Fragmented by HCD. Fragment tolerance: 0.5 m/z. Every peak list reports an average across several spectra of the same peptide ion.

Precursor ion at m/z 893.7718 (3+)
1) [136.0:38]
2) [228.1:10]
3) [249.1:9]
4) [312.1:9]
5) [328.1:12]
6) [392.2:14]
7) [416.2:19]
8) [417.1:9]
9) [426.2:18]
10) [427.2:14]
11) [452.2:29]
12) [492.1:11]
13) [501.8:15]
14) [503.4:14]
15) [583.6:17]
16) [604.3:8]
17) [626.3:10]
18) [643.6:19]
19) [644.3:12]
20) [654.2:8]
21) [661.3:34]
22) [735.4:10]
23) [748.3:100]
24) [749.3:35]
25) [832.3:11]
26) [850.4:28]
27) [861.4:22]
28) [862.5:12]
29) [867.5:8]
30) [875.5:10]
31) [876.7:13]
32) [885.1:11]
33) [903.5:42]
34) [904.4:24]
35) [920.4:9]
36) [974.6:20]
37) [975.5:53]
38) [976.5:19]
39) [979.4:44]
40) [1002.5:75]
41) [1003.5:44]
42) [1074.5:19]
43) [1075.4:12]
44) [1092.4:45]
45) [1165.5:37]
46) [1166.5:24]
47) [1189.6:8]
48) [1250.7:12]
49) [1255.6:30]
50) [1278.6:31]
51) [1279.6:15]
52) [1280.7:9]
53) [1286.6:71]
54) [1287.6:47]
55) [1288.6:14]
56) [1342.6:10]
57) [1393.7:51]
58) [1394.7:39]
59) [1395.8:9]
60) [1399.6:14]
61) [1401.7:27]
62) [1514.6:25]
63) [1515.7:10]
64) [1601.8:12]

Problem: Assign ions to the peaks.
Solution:
m/z 748.3: y(8)
m/z 1002.5: b(10)
m/z 1286.6: y(13)
m/z 975.5: y(10)
m/z 1393.7: b(13)
m/z 1287.6: y(13) 13C
m/z 1003.5: b(10) 13C
m/z 903.5: b(9)
m/z 1394.7: b(13) 13C
m/z 136.0: imm(Y)
m/z 1165.5: b(11)
m/z 749.3: y(8) 13C
m/z 661.3: y(7)
m/z 1278.6: b(12)
m/z 452.2: b(4)-H2O or b(9)²⁺
m/z 1401.7: y(14)
m/z 1514.6: y(15)
m/z 904.4: b(9) 13C
m/z 1166.5: b(11) 13C
m/z 861.4: y(9)
m/z 1074.5: y(11)
m/z 643.6: y(13)²⁺
m/z 976.5: y(10) 13C
m/z 416.2: y(4)
m/z 583.6: b(11)²⁺
m/z 501.8: b(10)²⁺
m/z 1279.6: b(12) 13C
m/z 503.4: y(5)
m/z 862.5: y(9) 13C
m/z 1075.4: y(11) 13C
m/z 832.3: b(8)
m/z 1515.7: y(15) 13C
m/z 604.3: y(6)
m/z 1189.6: y(12)

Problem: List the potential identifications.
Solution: DRPTFSAGAVYIDPDVNISGTSPSGR (near certain, 99%)

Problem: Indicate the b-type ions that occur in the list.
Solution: b8, b9, b10, b11, b12 and b13.

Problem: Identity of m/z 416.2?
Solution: The peak at m/z 416.2 is assigned to y(4), which represents the last 4 residues (PSGR), charge 1+.

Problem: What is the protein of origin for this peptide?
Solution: Long-chain fatty acid transport protein (fadL, P10384), residues 66 to 91.